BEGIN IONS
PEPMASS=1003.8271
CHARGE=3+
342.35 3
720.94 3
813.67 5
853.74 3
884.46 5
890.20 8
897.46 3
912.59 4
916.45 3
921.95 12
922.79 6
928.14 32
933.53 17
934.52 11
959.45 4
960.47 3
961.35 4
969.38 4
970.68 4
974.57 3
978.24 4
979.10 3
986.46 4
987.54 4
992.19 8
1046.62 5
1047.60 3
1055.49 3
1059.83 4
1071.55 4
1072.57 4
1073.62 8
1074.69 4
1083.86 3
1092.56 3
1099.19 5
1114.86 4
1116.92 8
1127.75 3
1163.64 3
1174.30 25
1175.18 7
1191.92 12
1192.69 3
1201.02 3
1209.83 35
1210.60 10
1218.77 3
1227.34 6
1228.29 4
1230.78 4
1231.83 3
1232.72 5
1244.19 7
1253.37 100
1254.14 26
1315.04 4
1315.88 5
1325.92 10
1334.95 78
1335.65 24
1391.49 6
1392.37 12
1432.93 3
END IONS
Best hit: DLLYSADDDFTELANPAERLEELLTR
ID confidence: fairly high
Molecular formula: C131H205N33O48
Calculated monoisotopic mass: 3008.4615 Da
Error: -0.7 ppm
Matched intensity: 47%
Cleavages seen: 5 of 25
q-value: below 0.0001
Residues whose order the peaks leave open: D1-L3, D7-F10, T11-R26
Peak assignments: {"b3": 342.35, "y24-H2O^3+": 921.95, "y16^2+": 928.14, "y20^2+": 1174.30, "y21^2+": 1209.83, "y22^2+": 1253.37, "y23-H2O^2+": 1325.92, "y23^2+": 1334.95}

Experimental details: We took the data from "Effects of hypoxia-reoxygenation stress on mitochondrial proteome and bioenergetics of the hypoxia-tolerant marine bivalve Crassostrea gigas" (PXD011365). The sample derives from Magallana gigas. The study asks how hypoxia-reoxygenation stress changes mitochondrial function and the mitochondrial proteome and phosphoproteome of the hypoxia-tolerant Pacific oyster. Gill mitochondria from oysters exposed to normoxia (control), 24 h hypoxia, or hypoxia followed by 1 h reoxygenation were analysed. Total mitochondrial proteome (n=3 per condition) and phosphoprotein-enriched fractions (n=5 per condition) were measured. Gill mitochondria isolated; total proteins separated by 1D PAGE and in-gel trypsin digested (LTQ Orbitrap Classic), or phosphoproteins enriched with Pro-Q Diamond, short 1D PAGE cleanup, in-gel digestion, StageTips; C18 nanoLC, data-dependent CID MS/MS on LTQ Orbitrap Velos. Recorded for this sample: material: gill mitochondria; extract: phosphoprotein-enriched mitochondrial proteins. The digest was prepared with trypsin. The fragment scans are low resolution (about ±0.5 m/z).